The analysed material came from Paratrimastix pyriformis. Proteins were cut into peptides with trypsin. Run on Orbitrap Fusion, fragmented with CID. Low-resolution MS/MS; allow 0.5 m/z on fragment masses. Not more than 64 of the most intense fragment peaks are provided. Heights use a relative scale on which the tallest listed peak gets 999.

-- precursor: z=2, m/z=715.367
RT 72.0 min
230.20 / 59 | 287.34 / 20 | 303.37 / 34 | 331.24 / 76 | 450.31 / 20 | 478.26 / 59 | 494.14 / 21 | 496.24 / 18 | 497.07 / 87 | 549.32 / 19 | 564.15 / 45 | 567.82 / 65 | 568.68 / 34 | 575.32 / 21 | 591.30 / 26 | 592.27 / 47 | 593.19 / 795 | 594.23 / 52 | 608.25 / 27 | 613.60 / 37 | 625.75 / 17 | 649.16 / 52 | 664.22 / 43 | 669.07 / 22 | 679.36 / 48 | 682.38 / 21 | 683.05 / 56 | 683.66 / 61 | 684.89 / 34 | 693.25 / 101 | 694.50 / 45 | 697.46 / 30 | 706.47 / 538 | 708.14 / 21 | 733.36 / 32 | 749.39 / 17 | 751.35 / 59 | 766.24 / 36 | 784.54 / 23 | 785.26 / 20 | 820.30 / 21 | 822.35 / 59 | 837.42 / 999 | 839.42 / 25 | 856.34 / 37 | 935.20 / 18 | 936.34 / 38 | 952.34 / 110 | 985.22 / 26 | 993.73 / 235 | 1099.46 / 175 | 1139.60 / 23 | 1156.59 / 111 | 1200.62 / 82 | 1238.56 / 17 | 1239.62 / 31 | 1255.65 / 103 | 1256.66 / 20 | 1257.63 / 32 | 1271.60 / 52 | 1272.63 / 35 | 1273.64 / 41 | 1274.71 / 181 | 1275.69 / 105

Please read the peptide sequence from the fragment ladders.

Precursor m/z 715.367, charge 2+, neutral mass 1428.719 Da.

y-ion series, C-terminus onward, starting at 19.018 (water plus a proton):
y? 494.14: +475.12 = a stretch that the mass alone does not identify
y? 608.25: +114.11 = N
y? 679.36: +71.11 = A
y? 837.42: +158.06 = maybe A + S, or G + T; order not shown
y? 952.34: +114.92 = D
y? 1099.46: +147.12 = F
Mass difference, last y ion to MH+: 330.27 = T with the terminal +229.16

b ladder, starting at 1.007 for a proton, read from the N-terminus:
b1 331.24: +330.23 = T with the terminal +229.16
b2 478.26: +147.02 = F
b3 593.19: +114.93 = D
b4 664.22: +71.03 = A
b5 751.35: +87.13 = S
b6 822.35: +71.00 = A
b7 936.34: +113.99 = N
b9 1156.59: +220.25 = maybe G + Y; order not shown
b10 1255.65: +99.06 = V
End of the b ladder to MH+ - H2O: 156.07 = R

Reading, N- to C-terminus: (+229.16)-TFDASAN[220.25]VR (unresolved stretches are given as masses).

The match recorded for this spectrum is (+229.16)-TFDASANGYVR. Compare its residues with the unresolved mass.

220.25: GY, 220.085 by calculation
Whole peptide: calculated 1428.720 Da, measured 1428.719.

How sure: 0.99
Fragment matches: y4+ at 494.14 | y5+ at 608.25 | y6+ at 679.36 | y8+ at 837.42 | y9+ at 952.34 | y10+ at 1099.46 | b1+ at 331.24 | b2+ at 478.26 | b3+ at 593.19 | b4+ at 664.22 | b5+ at 751.35 | b6+ at 822.35 | b7+ at 936.34 | b9+ at 1156.59 | b10+ at 1255.65 | y5-NH3+ at 591.30 | y7-NH3+ at 749.39 | y8-NH3+ at 820.30 | b3-H2O+ at 575.32 | b5-H2O+ at 733.36 | b9-NH3+ at 1139.60 | b10-NH3+ at 1238.56 | a2+ at 450.31 | parent-H2O++ at 706.47 | b3+ isotope at 594.23 | b10+ isotope at 1256.66